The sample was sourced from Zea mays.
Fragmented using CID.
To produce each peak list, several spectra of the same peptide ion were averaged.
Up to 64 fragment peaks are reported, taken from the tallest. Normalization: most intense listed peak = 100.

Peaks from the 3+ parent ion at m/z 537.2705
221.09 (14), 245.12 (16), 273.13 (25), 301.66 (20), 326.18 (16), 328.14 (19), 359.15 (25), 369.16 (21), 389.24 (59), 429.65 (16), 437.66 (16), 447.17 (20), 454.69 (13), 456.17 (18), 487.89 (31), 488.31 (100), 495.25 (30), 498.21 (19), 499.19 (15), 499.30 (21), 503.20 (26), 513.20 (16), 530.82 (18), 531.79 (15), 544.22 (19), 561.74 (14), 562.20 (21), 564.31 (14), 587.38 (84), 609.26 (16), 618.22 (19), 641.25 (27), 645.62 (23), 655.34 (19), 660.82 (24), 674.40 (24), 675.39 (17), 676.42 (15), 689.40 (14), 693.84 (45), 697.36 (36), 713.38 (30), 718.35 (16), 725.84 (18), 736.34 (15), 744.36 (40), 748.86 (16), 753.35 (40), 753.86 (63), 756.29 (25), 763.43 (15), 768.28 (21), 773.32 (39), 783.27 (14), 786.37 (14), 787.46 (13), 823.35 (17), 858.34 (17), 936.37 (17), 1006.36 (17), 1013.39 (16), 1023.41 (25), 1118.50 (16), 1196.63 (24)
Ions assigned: y3 = 389.24 | y4 = 488.31 | y5 = 587.38 | y6 = 674.40 | y11^2+ = 655.34 | b6 = 773.32 | b7 = 936.37 | b8 = 1023.41 | b9^2+ = 561.74 | b12^2+ = 718.35 | y9-18^2+ = 531.79 | b5-17 = 641.25 | b6-17 = 756.29 | b8-17 = 1006.36 | b8-18^2+ = 503.20 | a2 = 273.13 | DKD internal = 359.15 | y6 iso1 = 675.39
First choice: NWNDKDYSVVTIR, 99%
Molecular formula: C71H108N20O23 | Calculated monoisotopic mass: 1608.7896 Da | Backbone bonds with an ion: 7 of 12 | Residues whose order the peaks leave open: N1-W2, N3-D6, T11-I12